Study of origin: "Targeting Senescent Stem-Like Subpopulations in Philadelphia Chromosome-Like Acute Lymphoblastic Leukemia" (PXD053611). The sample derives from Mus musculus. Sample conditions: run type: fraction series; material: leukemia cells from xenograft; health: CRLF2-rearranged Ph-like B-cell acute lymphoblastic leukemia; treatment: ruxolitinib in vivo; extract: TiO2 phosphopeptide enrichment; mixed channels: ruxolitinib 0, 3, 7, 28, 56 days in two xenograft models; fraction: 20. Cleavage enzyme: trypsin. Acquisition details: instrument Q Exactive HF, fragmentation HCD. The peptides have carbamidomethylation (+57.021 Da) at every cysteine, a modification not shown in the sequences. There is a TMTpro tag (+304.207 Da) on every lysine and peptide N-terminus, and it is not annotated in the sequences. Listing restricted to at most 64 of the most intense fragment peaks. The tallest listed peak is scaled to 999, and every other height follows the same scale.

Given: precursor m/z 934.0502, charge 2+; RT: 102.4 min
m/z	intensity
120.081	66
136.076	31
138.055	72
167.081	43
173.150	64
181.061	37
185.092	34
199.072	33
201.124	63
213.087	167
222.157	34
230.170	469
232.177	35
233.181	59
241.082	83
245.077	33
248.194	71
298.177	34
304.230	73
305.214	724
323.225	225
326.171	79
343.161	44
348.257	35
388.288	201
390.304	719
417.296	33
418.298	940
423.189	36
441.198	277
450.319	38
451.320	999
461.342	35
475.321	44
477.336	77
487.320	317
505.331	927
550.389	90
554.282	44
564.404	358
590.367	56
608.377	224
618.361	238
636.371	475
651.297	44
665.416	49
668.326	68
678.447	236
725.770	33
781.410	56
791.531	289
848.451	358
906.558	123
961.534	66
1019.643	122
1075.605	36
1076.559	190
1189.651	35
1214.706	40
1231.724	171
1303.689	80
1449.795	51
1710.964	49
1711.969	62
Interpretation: unknown